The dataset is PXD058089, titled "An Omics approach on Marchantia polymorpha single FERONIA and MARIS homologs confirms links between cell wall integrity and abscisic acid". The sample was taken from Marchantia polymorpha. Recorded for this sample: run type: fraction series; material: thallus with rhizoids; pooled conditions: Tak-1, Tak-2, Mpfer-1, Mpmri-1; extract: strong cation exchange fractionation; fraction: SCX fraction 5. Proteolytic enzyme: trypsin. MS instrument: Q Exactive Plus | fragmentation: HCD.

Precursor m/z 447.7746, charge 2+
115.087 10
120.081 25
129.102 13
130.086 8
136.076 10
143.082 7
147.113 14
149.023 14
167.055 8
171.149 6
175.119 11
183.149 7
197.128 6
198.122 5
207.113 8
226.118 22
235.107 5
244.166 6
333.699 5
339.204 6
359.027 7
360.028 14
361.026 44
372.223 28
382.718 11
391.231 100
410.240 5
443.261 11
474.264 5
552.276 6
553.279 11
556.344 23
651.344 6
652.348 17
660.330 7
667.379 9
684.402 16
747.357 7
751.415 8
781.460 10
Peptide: IPQLAPGAK (confidence 99%)
Modified residues: none
Molecular formula: C41H71N11O11
Precursor mass error: +1.3 ppm
Intensity explained: 53%
Cleavages seen: 6 of 8
Neutral mass: 893.535 Da
Annotated peaks:
115.087 10 n/a
120.081 25 n/a
129.102 13 y1-H2O
130.086 8 y1-NH3
136.076 10 n/a
143.082 7 n/a
147.113 14 y1
149.023 14 n/a
167.055 8 n/a
171.149 6 n/a
175.119 11 n/a
183.149 7 a2
197.128 6 n/a
198.122 5 internal PQ-CO
207.113 8 n/a
226.118 22 internal PQ
235.107 5 n/a
244.166 6 n/a
333.699 5 n/a
339.204 6 b3
359.027 7 n/a
360.028 14 n/a
361.026 44 n/a
372.223 28 y4
382.718 11 y8-NH3 2+
391.231 100 y8 2+
410.240 5 internal PQLA
443.261 11 y5
474.264 5 n/a
552.276 6 n/a
553.279 11 n/a
556.344 23 y6
651.344 6 n/a
652.348 17 n/a
660.330 7 n/a
667.379 9 y7-NH3
684.402 16 y7
747.357 7 n/a
751.415 8 n/a
781.460 10 y8